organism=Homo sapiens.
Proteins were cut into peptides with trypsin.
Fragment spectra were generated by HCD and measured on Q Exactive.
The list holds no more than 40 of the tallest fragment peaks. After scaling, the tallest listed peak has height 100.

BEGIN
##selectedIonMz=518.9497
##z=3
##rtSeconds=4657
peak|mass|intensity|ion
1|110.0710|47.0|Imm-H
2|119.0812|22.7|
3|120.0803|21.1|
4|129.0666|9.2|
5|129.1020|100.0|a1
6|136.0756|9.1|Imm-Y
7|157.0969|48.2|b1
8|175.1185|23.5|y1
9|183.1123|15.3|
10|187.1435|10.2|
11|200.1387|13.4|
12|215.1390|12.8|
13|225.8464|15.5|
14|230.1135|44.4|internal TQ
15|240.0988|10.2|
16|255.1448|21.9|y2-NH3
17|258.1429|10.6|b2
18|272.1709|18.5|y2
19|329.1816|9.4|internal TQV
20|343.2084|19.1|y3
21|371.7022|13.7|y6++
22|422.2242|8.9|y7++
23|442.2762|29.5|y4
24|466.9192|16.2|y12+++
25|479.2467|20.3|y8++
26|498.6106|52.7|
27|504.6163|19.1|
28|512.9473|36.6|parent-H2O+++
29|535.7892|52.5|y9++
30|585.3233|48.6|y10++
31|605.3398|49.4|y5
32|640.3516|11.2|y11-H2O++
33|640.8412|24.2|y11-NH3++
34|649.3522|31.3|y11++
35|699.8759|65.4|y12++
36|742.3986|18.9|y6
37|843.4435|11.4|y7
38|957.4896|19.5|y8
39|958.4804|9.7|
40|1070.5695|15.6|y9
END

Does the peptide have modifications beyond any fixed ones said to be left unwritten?
Yes. Reportable: carbamylation on the N-terminus.

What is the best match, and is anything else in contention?
- [Carbamyl]-LTQVLNTHYVAPR (85%)